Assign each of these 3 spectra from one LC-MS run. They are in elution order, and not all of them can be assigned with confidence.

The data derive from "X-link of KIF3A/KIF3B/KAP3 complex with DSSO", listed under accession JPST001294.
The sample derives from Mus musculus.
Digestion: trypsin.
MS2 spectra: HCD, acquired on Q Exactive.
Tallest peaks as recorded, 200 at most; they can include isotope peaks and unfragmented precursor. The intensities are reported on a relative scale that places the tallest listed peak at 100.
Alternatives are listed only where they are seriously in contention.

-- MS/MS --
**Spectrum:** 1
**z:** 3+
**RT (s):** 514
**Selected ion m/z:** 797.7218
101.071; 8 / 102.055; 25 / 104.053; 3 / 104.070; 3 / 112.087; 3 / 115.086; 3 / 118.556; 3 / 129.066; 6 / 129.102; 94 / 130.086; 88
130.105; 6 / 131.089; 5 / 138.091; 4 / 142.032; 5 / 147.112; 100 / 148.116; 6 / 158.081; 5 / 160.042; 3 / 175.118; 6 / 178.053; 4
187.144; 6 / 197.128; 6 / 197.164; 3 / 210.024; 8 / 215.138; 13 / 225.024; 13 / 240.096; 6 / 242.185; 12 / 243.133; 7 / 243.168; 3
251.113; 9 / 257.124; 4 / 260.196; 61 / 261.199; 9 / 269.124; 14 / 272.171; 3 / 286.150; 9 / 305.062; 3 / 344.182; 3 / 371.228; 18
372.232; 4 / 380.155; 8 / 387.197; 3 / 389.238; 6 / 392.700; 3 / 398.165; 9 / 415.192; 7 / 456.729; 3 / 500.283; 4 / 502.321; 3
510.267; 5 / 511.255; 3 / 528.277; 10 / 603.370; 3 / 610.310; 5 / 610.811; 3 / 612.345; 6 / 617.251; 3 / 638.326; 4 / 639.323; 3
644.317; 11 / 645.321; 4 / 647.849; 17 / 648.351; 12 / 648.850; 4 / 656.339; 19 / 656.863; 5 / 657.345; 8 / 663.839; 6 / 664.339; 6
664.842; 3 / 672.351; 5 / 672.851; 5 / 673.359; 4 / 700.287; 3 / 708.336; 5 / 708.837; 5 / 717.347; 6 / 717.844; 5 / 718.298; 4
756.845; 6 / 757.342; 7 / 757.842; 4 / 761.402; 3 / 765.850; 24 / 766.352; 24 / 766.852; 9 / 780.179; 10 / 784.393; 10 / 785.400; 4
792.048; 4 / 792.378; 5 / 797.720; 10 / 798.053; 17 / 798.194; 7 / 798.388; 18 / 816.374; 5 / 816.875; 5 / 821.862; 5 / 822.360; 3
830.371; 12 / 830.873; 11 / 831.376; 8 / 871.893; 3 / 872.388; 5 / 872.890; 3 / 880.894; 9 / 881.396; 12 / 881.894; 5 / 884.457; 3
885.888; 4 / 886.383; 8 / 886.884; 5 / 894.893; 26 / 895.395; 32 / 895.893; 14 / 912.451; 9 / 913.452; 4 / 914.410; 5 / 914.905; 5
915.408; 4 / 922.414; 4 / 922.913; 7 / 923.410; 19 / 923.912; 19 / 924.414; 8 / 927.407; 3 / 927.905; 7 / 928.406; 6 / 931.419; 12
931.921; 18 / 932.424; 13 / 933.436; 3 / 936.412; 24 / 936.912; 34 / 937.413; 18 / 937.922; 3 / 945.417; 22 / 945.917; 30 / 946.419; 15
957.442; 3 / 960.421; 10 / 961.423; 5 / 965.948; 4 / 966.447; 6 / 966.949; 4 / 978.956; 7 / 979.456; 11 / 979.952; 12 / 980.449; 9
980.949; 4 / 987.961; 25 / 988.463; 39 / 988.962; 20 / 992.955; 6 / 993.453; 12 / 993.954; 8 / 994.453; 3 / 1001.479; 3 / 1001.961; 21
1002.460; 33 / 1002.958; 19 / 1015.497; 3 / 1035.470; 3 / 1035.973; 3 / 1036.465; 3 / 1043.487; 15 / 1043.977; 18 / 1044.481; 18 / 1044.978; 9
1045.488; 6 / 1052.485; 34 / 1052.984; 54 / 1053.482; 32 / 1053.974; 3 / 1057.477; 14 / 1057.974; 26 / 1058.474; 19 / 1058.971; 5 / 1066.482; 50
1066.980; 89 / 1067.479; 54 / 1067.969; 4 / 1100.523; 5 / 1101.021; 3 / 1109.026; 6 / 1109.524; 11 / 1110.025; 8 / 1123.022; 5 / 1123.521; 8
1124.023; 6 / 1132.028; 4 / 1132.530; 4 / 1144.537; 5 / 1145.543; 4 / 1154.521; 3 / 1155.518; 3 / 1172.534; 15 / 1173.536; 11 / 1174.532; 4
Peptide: EREIQQQMESRDEETLELK
Reliability: almost certain, 99%
Other possibilities: none found
Intensity explained: 66%
What each peak is:
* 101.071 = imm(Q)
* 102.055 = a1
* 104.053 = imm(M)
* 112.087 = imm(R-NH3)
* 129.102 = y1-H2O
* 130.086 = y1-NH3
* 130.105 = y1-H2O iso1
* 131.089 = y1-NH3 iso1
* 147.112 = y1
* 148.116 = y1 iso1
* 187.144 = int(TL-CO)
* 197.128 = int(TL-H2O)
* 215.138 = int(TL)
* 242.185 = y2-H2O
* 243.133 = int(EI)
* 243.168 = y2-NH3
* 257.124 = int(QQ)
* 260.196 = y2
* 261.199 = y2 iso1
* 269.124 = b2-NH3
* 286.150 = b2
* 344.182 = int(ETL)
* 371.228 = y3-H2O
* 372.232 = y3-H2O iso1
* 387.197 = a3
* 389.238 = y3
* 392.700 = b6++
* 398.165 = b3-NH3
* 415.192 = b3
* 456.729 = b7++
* 500.283 = a4
* 502.321 = y4
* 510.267 = b4-H2O
* 511.255 = b4-NH3
* 528.277 = b4
* 603.370 = y5
* 610.310 = y10++
* 610.811 = y10++ iso1
* 638.326 = b5-H2O
* 656.339 = b5
* 657.345 = b5 iso1
* 708.336 = b11++
* 708.837 = b11++ iso1
* 756.845 = b12-H2O++
* 757.342 = b12-NH3++
* 757.842 = b12-NH3++ iso1
* 765.850 = b12++
* 766.352 = b12++ iso1
* 766.852 = b12++ iso2
* 784.393 = b6
* 785.400 = b6 iso1
* 792.048 = parent-NH3+++
* 792.378 = parent-NH3+++ iso1
* 797.720 = parent+++
* 798.053 = parent+++ iso1
* 798.388 = parent+++ iso2
* 821.862 = b13-NH3++
* 822.360 = b13-NH3++ iso1
* 830.371 = b13++
* 830.873 = b13++ iso1
* 831.376 = b13++ iso2
* 884.457 = a7
* 885.888 = b14-H2O++
* 886.383 = b14-NH3++
* 886.884 = b14-NH3++ iso1
* 894.893 = b14++
* 895.395 = b14++ iso1
* 895.893 = b14++ iso2
* 912.451 = b7
* 913.452 = b7 iso1
* 936.412 = b15-H2O++
* 936.912 = b15-NH3++
* 937.413 = b15-NH3++ iso1
* 937.922 = b15-NH3++ iso2
* 945.417 = b15++
* 945.917 = b15++ iso1
* 946.419 = b15++ iso2
* 992.955 = b16-H2O++
* 993.453 = b16-NH3++
* 993.954 = b16-NH3++ iso1
* 994.453 = b16-NH3++ iso2
* 1001.961 = b16++
* 1002.460 = b16++ iso1
* 1002.958 = b16++ iso2
* 1015.497 = a8
* 1043.487 = b8
* 1044.481 = b8 iso1
* 1045.488 = b8 iso2
* 1057.477 = b17-H2O++
* 1057.974 = b17-NH3++
* 1058.474 = b17-NH3++ iso1
* 1058.971 = b17-NH3++ iso2
* 1066.482 = b17++
* 1066.980 = b17++ iso1
* 1067.479 = b17++ iso2
* 1123.022 = b18++
* 1123.521 = b18++ iso1
* 1124.023 = b18++ iso2
* 1144.537 = a9
* 1145.543 = a9 iso1
* 1154.521 = b9-H2O
* 1155.518 = b9-H2O iso1
* 1172.534 = b9
* 1173.536 = b9 iso1
* 1174.532 = b9 iso2

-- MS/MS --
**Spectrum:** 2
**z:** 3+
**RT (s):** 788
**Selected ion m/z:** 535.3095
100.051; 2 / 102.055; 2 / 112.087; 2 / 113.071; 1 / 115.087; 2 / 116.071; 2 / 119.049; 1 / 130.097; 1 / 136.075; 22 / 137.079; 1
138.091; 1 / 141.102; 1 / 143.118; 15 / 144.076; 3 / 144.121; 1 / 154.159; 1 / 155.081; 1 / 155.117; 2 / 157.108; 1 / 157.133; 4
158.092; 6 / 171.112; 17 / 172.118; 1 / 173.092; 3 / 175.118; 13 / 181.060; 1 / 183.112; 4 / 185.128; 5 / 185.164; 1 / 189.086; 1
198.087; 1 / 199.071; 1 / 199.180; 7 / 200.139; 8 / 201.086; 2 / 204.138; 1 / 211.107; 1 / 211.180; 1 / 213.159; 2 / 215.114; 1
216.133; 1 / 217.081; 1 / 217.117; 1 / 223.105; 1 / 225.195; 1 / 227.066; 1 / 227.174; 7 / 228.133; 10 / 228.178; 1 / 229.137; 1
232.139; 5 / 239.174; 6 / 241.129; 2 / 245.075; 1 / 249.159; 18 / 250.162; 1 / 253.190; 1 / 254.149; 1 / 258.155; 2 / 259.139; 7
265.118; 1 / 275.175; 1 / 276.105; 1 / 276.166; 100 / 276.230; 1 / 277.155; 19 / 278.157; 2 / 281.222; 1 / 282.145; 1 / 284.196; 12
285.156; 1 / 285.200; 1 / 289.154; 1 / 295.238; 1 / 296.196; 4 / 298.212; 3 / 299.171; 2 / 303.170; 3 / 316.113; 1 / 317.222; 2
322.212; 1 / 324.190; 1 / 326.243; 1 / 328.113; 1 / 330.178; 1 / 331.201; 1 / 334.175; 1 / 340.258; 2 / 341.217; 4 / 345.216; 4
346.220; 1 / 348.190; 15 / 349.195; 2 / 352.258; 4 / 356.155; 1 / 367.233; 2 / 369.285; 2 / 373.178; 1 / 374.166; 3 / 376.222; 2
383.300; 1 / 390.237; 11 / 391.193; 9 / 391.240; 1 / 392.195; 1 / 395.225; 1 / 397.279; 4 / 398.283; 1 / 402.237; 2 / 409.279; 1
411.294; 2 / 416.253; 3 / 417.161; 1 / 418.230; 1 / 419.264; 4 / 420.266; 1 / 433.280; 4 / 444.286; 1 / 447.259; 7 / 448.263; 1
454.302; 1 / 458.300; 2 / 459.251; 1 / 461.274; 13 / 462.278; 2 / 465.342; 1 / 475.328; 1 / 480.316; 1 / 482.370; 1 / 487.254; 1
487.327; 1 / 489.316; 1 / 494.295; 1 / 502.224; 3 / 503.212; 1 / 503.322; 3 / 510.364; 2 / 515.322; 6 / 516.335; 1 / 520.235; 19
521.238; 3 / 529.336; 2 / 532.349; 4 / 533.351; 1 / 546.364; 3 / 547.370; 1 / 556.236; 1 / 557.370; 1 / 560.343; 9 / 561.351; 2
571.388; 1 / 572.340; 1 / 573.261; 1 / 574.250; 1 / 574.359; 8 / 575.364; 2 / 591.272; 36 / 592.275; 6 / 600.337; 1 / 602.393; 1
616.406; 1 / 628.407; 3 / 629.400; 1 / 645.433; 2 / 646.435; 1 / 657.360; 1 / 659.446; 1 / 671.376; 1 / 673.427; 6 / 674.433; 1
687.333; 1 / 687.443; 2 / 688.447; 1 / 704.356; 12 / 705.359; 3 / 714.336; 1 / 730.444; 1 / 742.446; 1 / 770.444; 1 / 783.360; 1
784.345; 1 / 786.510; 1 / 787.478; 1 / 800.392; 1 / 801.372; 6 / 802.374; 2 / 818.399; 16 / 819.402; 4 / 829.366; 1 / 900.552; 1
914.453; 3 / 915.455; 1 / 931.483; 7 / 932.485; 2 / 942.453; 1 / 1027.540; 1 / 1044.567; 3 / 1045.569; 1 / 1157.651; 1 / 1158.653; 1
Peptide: VALYLLLNLAEDTR
Reliability: almost certain, 99%
Other possibilities: none found
Intensity explained: 78%
What each peak is:
* 102.055 = imm(E)
* 112.087 = imm(R-NH3)
* 136.075 = imm(Y)
* 137.079 = imm(Y) iso1
* 143.118 = a2
* 144.121 = a2 iso1
* 157.108 = y1-H2O
* 157.133 = int(AL-CO)
* 158.092 = y1-NH3
* 171.112 = b2
* 172.118 = b2 iso1
* 173.092 = int(AE-CO)
* 175.118 = y1
* 185.128 = int(AL)
* 189.086 = int(DT-CO)
* 199.071 = int(DT-H2O)
* 199.180 = int(LL-CO)
* 200.139 = int(LN-CO)
* 201.086 = int(AE)
* 217.081 = int(DT)
* 227.066 = int(ED-H2O)
* 227.174 = int(LL)
* 228.133 = int(LN)
* 228.178 = int(LL) iso1
* 229.137 = int(LN) iso1
* 245.075 = int(ED)
* 249.159 = int(LY-CO)
* 250.162 = int(LY-CO) iso1
* 258.155 = y2-H2O
* 259.139 = y2-NH3
* 276.166 = y2
* 277.155 = int(LY)
* 278.157 = int(LY) iso1
* 284.196 = b3
* 285.200 = b3 iso1
* 299.171 = int(NLA)
* 316.113 = int(AED)
* 340.258 = int(LLL)
* 341.217 = int(LLN)
* 348.190 = int(ALY)
* 349.195 = int(ALY) iso1
* 373.178 = y3-H2O
* 374.166 = y3-NH3
* 390.237 = int(LYL)
* 391.193 = y3
* 391.240 = int(LYL) iso1
* 392.195 = y3 iso1
* 417.161 = int(AEDT)
* 419.264 = a4
* 420.266 = a4 iso1
* 447.259 = b4
* 448.263 = b4 iso1
* 454.302 = int(LLLN)
* 461.274 = int(ALYL)
* 462.278 = int(ALYL) iso1
* 502.224 = y4-H2O
* 503.212 = y4-NH3
* 503.322 = int(LYLL)
* 520.235 = y4
* 521.238 = y4 iso1
* 532.349 = a5
* 533.351 = a5 iso1
* 560.343 = b5
* 561.351 = b5 iso1
* 573.261 = y5-H2O
* 574.250 = y5-NH3
* 591.272 = y5
* 592.275 = y5 iso1
* 645.433 = a6
* 646.435 = a6 iso1
* 673.427 = b6
* 674.433 = b6 iso1
* 687.333 = y6-NH3
* 704.356 = y6
* 705.359 = y6 iso1
* 786.510 = b7
* 800.392 = y7-H2O
* 801.372 = y7-NH3
* 802.374 = y7-NH3 iso1
* 818.399 = y7
* 819.402 = y7 iso1
* 900.552 = b8
* 914.453 = y8-NH3
* 915.455 = y8-NH3 iso1
* 931.483 = y8
* 932.485 = y8 iso1
* 1027.540 = y9-NH3
* 1044.567 = y9
* 1045.569 = y9 iso1
* 1157.651 = y10
* 1158.653 = y10 iso1

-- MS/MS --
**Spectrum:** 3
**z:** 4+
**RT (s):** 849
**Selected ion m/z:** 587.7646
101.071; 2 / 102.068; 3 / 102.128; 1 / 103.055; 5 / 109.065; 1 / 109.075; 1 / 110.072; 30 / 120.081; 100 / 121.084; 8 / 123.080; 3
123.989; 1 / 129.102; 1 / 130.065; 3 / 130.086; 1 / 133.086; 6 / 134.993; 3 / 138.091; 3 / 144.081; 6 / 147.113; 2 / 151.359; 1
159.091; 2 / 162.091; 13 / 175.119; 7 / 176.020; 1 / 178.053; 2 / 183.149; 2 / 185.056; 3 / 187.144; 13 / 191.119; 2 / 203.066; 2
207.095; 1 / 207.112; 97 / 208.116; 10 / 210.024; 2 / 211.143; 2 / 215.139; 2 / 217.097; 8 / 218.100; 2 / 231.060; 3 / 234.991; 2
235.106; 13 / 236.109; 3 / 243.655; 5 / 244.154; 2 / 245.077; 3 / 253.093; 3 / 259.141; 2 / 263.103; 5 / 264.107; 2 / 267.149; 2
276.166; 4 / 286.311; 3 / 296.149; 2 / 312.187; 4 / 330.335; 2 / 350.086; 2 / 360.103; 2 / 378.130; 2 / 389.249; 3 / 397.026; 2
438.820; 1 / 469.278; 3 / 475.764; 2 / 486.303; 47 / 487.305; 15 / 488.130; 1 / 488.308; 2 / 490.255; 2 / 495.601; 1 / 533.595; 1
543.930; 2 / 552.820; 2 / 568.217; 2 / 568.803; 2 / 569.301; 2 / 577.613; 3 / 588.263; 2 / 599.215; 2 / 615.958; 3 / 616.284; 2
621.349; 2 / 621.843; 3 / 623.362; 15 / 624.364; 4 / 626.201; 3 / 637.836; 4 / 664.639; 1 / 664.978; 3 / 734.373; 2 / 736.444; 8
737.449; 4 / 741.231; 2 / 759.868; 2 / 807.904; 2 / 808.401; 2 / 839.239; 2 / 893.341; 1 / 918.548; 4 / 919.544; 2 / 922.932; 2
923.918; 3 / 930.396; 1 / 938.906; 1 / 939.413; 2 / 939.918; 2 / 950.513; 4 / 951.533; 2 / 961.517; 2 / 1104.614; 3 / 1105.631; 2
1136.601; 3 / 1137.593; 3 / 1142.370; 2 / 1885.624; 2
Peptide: unidentified